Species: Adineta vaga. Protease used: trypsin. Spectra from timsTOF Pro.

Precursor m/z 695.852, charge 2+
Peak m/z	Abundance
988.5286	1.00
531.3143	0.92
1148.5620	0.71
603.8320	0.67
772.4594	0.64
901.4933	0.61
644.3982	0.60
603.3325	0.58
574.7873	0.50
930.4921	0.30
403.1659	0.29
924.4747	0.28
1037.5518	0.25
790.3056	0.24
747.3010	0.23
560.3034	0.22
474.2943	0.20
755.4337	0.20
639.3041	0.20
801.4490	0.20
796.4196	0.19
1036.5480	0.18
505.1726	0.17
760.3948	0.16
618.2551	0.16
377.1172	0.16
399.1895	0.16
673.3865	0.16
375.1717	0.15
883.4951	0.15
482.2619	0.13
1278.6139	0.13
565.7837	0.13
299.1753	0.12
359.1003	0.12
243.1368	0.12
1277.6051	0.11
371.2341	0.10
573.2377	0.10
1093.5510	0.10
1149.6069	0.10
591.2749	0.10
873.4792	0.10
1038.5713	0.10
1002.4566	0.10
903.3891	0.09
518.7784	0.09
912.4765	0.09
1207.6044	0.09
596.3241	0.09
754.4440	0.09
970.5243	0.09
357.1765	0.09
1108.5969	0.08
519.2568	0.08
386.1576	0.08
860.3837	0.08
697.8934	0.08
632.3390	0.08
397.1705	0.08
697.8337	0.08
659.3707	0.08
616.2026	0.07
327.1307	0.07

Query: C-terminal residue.
The residue is lysine (K).

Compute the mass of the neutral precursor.
It comes to 1389.689 Da, via (m/z − 1.00728) × 2.

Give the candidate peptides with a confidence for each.
LEC[+57.0215]SEQLGDLVK (confidence 99%)

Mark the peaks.
y4 = 474.2943, y5 = 531.3143, y6 = 644.3982, y7 = 772.4594, y8 = 901.4933, y9 = 988.5286, y10 = 1148.5620, y10²⁺ = 574.7873, y11 = 1277.6051, y11²⁺ = 639.3041, b2 = 243.1368, b3 = 403.1659, b6 = 747.3010, b7 = 860.3837, y7-H2O = 754.4440, y7-NH3 = 755.4337, y8-H2O = 883.4951, y9-H2O = 970.5243, y10-H2O²⁺ = 565.7837, a3 = 375.1717, int. C[+57.0215]SEQ = 505.1726, y11 isotope = 1278.6139

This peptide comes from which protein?
Clathrin heavy chain (EDS130_LOCUS16062, A0A814IJC9, Adineta ricciae), residues 457 to 468; it is shared, with other genes numbering 18.

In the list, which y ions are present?
y4, y5, y6, y7, y8, y9, y10 and y11.

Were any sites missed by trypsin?
Missed sites: 0.

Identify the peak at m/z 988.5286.
The m/z 988.5286 peak is y9, meaning the last 9 residues (SEQLGDLVK), charge 1+.